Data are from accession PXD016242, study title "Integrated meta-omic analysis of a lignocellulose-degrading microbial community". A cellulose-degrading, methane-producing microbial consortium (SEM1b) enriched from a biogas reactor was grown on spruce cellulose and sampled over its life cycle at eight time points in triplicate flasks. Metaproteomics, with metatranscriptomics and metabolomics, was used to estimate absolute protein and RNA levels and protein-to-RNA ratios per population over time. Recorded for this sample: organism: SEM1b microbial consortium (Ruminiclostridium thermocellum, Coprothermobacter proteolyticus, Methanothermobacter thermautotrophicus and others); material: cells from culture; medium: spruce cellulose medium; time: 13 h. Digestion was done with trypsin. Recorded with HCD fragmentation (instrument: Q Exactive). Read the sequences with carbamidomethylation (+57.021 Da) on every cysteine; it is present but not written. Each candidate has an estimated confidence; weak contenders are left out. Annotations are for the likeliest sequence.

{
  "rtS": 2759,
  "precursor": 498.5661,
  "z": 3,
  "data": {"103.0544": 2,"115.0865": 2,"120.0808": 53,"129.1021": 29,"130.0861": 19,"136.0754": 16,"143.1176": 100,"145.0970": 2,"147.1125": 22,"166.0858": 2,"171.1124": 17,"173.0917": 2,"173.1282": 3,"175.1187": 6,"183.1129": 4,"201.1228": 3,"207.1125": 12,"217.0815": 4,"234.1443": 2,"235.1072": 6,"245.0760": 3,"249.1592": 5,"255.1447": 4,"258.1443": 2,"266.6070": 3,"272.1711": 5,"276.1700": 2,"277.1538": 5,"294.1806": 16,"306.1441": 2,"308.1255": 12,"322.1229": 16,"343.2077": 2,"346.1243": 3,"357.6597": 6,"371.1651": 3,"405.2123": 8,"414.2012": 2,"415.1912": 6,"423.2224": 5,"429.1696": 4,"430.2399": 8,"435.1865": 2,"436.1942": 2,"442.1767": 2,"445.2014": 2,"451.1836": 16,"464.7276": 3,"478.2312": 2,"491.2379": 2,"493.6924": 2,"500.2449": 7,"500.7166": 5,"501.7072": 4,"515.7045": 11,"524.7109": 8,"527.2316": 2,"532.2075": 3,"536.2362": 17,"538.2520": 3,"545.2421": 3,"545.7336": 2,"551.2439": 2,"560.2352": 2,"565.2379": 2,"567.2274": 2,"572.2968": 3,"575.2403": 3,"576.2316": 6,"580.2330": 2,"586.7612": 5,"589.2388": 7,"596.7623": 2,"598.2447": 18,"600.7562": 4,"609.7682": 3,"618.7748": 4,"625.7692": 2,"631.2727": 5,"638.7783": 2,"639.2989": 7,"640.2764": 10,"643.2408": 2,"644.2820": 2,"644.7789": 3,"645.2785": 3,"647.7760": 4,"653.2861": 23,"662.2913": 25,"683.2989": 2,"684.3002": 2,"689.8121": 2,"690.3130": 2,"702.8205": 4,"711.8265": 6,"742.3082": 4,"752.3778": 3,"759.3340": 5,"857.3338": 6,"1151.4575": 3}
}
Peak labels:
* 147.1125 = y1+
* 294.1806 = y2+
* 423.2224 = y3+
* 538.2520 = y4+
* 639.2989 = y5+
* 752.3778 = y6+
* 545.2421 = y9++
* 618.7748 = y10++
* 662.2913 = y11++
* 711.8265 = y12++
* 171.1124 = b2+
* 258.1443 = b3+
* 405.2123 = b4+
* 643.2408 = b6+
* 742.3082 = b7+
* 129.1021 = y1-H2O+
* 130.0861 = y1-NH3+
* 276.1700 = y2-H2O+
* 277.1538 = y2-NH3+
* 500.7166 = y8-H2O++
* 536.2362 = y9-H2O++
* 609.7682 = y10-H2O++
* 653.2861 = y11-H2O++
* 702.8205 = y12-H2O++
* 143.1176 = a2+
* 207.1125 = internal-SF-CO
* 217.0815 = internal-TD
* 235.1072 = internal-SF
* 245.0760 = internal-DE
* 306.1441 = internal-SFA
* 346.1243 = internal-TDE
* 451.1836 = internal-AE[Cation:Ca]VL
* 120.0808 = imm F
Candidate: AVSFAEVLTDEFK plus a calcium ion in place of two protons (+37.947 Da), site not determined (probable, 90%)
Organism: Acetivibrio thermocellus